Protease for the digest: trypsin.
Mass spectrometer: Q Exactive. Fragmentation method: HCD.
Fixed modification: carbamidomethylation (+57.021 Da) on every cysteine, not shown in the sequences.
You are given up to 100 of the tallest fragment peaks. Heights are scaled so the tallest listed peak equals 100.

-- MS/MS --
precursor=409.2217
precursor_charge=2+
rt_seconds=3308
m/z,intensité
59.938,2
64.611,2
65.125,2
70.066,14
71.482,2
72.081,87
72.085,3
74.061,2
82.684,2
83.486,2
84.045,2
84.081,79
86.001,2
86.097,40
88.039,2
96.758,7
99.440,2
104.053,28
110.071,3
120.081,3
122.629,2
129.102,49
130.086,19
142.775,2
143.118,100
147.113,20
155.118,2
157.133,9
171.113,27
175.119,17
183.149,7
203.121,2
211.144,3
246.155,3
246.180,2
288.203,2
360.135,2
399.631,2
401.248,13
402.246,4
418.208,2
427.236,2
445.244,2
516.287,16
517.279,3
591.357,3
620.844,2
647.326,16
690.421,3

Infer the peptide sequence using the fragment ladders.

The precursor's neutral mass is 816.429 Da, given m/z 409.2217 and charge 2+.

y-ion series, C-terminus onward, starting at 19.018 (water plus a proton):
y1 175.119: +156.101 = R
y2 288.203: +113.084 = L/I
y3 402.246: +114.043 = N
y4 516.287: +114.041 = N
y5 647.326: +131.039 = M
How far from the last y ion to MH+? 170.11 = a gap that fits A + V, or G + L/I (order open)

The steps fix <170.11>MNNLR, where a mass stands for residues that they leave open. L is written for L/I.

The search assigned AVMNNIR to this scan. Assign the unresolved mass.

Gap 170.11 -> AV (170.106)
Calculated mass 816.428 Da; observed 816.429 Da.

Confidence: 98%
Ions assigned: a2+ (143.118) | immonium V (72.081) | immonium L/I (86.097) | immonium M (104.053) | b2+ (171.113) | y1+ (175.119) | y4+ (516.287) | y5+ (647.326) | y3+ (402.246) | y2+ (288.203) | int MNN (360.135)